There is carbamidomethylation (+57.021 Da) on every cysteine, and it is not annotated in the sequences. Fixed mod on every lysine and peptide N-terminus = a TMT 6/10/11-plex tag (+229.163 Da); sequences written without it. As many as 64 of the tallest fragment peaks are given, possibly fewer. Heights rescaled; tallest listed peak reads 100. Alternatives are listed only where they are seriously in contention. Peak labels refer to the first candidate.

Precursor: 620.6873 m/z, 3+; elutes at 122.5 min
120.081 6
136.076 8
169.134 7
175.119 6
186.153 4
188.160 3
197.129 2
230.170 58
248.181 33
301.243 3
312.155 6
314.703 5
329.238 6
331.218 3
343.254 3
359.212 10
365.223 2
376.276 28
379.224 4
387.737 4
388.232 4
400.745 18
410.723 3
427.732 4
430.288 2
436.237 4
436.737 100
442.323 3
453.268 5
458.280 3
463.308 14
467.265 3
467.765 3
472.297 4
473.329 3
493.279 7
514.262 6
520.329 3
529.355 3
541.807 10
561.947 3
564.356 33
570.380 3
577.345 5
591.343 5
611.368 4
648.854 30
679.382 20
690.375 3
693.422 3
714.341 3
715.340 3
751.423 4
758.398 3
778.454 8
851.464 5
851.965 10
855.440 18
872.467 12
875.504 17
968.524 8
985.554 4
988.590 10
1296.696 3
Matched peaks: 169.134 = PV-CO internal; 197.129 = PV internal; 230.170 = tag ion; 312.155 = PVN[+0.9840] internal; 314.703 = b3++; 331.218 = a1; 359.212 = b1; 376.276 = y1; 379.224 = b4++; 427.732 = b5-H2O++; 436.737 = b5++; 463.308 = y2; 472.297 = b2; 493.279 = b6++; 514.262 = IRED internal; 541.807 = b7++; 564.356 = y3; 591.343 = b8++; 611.368 = b3-NH3; 648.854 = b9++; 679.382 = y4; 690.375 = b10-H2O++; 751.423 = y11++; 778.454 = y5; 855.440 = b5-NH3; 872.467 = b5; 875.504 = y6; 968.524 = b6-NH3; 985.554 = b6; 988.590 = y7; 1296.696 = b9
Candidate: EIREDLPVN[+0.9840]TSK
Certainty: 99%
Not ruled out: n/a
Modified residues: deamidation on N9
Molecular formula: C75[13C]8H140N18[15N]2O27
Theoretical neutral mass: 1859.0406 Da
Cleavages seen: 11 of 11
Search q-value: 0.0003
Species: Homo sapiens

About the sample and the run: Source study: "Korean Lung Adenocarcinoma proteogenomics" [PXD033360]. The sample comes from Homo sapiens. Sample conditions: material: lung tissue; clinical group: never-smoker lung adenocarcinoma without EGFR or ALK alteration; extract: tryptic peptides, high-pH reversed-phase fraction, global proteome; fraction: 21. The protease used was trypsin. Instrument: Q Exactive (fragmentation by HCD).